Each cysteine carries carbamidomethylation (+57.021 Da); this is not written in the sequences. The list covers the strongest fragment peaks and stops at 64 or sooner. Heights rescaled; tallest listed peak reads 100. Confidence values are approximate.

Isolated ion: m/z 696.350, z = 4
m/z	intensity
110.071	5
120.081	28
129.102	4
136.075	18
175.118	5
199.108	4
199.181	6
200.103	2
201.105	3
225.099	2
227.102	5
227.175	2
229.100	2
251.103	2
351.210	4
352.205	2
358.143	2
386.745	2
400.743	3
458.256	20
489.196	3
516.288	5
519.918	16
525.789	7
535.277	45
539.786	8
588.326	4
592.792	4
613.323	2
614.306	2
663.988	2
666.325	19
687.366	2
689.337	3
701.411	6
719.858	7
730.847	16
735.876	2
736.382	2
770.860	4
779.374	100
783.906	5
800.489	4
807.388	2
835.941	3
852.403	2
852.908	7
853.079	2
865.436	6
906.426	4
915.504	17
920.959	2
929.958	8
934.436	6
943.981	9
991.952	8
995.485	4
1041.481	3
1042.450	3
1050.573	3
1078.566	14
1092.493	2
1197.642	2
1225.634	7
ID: ILHSHLVDYFPEFDGPQRDAQAAR (firm, 99%)
Molecular formula: C125H184N36O37 | Calculated monoisotopic mass: 2781.3623 Da | Intensity explained: 79% | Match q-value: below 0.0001 | Source protein: Guanine nucleotide-binding protein subunit alpha-11 (Gna11, P21278) | Residues the ladder does not order: H3-H5, G15-D19, A20-A23
Peak annotations:
| m/z | ion |
|---|---|
| 110.071 | immonium H |
| 120.081 | immonium F |
| 136.075 | immonium Y |
| 175.118 | y1 |
| 199.108 | internal PE-CO |
| 199.181 | a2 |
| 200.103 | internal AQ |
| 225.099 | internal HS |
| 227.102 | internal PE |
| 227.175 | b2 |
| 351.210 | b6²⁺ |
| 400.743 | b7²⁺ |
| 458.256 | b8²⁺ |
| 489.196 | internal PEFD |
| 516.288 | y5 |
| 519.918 | y14³⁺ |
| 535.277 | y10²⁺ |
| 539.786 | b9²⁺ |
| 588.326 | b5 |
| 592.792 | y11²⁺ |
| 613.323 | b10²⁺ |
| 666.325 | y12²⁺ |
| 701.411 | b6 |
| 730.847 | y13²⁺ |
| 770.860 | y14-NH3²⁺ |
| 779.374 | y14²⁺ |
| 852.908 | y15²⁺ |
| 915.504 | b8 |
| 991.952 | y17²⁺ |
| 1041.481 | y18²⁺ |
| 1050.573 | a9 |
| 1078.566 | b9 |
| 1197.642 | a10 |
| 1225.634 | b10 |

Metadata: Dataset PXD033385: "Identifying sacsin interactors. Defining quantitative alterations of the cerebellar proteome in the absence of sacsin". The study's record names Homo sapiens and Mus musculus. Sample conditions: strain: C57BL/6; material: cerebellum; genotype: wild type; extract: whole tissue lysate (8 M urea); method: Orbitrap Exploris 480. Protein digestion was performed with trypsin. Frag. method: HCD.